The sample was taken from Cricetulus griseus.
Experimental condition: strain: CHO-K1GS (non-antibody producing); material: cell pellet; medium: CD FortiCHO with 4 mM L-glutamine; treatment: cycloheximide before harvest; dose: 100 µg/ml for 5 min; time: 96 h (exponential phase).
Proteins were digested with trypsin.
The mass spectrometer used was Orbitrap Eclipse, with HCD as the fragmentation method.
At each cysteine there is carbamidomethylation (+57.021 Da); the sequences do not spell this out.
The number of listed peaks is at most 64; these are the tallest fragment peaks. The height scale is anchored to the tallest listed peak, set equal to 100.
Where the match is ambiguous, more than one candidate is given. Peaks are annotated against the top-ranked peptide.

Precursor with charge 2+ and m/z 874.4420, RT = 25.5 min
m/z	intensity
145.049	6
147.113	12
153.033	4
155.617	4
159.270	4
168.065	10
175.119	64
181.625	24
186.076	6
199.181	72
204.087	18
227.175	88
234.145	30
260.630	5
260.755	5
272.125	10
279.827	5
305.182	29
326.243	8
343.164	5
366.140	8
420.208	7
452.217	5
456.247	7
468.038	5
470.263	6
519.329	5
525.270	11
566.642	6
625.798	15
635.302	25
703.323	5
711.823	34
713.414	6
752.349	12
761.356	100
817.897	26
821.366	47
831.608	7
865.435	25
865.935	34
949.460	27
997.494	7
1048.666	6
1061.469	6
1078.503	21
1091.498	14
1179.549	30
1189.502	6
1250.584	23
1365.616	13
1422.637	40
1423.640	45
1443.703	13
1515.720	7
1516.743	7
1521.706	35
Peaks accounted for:
y1: 147.113
y2: 234.145
y3: 305.182
y4: 420.208
y6: 635.302
y8: 821.366
y9: 949.460
y10: 1078.503
y11: 1179.549
y12: 1250.584
y12++: 625.798
y13: 1365.616
y14: 1422.637
y14++: 711.823
y15: 1521.706
y15++: 761.356
y16++: 817.897
b2: 227.175
b3: 326.243
b14: 1443.703
y10-NH3: 1061.469
y15-H2O++: 752.349
a2: 199.181
parent-H2O++: 865.435
VGD internal: 272.125
VGDA internal: 343.164
parent-H2O++ 13C: 865.935
y14 13C: 1423.640
Best match: IIVGDATEKGESQDASK [99%]
Modified residues: none
Chemical formula: C72H122N20O30
Theoretical neutral mass: 1746.8636 Da
Precursor mass error: +3.4 ppm
Intensity explained: 75%